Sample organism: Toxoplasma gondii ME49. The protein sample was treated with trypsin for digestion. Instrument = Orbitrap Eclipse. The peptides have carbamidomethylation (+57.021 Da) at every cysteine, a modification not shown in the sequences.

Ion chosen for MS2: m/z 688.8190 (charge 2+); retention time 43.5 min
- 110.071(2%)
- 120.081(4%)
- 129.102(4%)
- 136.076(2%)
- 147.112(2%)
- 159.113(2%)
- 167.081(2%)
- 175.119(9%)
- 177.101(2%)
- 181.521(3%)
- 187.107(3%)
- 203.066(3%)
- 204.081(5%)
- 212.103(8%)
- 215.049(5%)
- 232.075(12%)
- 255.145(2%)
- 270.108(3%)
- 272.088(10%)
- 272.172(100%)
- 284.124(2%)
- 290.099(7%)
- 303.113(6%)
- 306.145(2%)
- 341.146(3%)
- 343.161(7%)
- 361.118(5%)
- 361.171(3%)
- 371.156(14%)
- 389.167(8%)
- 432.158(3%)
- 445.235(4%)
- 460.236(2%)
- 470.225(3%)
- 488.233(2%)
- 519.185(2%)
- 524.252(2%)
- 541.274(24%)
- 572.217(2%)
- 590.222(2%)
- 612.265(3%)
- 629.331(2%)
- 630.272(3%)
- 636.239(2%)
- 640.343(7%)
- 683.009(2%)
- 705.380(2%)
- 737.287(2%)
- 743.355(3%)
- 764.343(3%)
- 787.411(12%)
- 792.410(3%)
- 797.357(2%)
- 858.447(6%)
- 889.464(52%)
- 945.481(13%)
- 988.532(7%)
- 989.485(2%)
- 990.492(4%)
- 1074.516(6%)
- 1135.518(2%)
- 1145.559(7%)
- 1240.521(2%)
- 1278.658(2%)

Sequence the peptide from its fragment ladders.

The precursor ion (m/z 688.8190, charge 2+) has a neutral mass of 1375.623 Da.

y ladder (C-terminus first), start = water + proton (19.018):
y1 175.119: +156.101 = R
y2 272.172: +97.053 = P
y 541.274: +269.102 = a gap (residues unknown)
y 640.343: +99.069 = V
y 787.411: +147.068 = F
y 858.447: +71.036 = A
y 945.481: +87.034 = S
y 1074.516: +129.035 = E
y 1145.559: +71.043 = A
MH+ minus the last y ion: 231.07 = a gap that fits A + C(+57.02) (order open)

Stepping through the b ions from the N-terminus, beginning from a proton (1.007):
b2 232.075: +231.068 = a gap that fits A + C(+57.02) (order open)
b3 303.113: +71.038 = A
b4 432.158: +129.045 = E
b5 519.185: +87.027 = S
b6 590.222: +71.037 = A
b7 737.287: +147.065 = F

Partial sequence: [231.068]AESAFV[269.102]PR.

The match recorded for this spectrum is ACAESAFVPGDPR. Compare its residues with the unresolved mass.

231.068: AC[Carbamidomethyl], 231.068 by calculation
269.102: PGD, 269.101 by calculation
Calculated mass 1375.619 Da; observed 1375.623 Da.

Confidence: almost certain, 99%
Interpreted peaks:
Imm-F 120.081
y1 175.119
a2 204.081
b2 232.075
y2-NH3 255.145
PGD internal 270.108
y2 272.172
b3 303.113
SAF internal 306.145
CAE internal 361.118
b4 432.158
b5 519.185
y5-NH3 524.252
y5 541.274
b6-H2O 572.217
b6 590.222
y6 640.343
b7 737.287
y7 787.411
y8 858.447
y9 945.481
y10 1074.516
y11 1145.559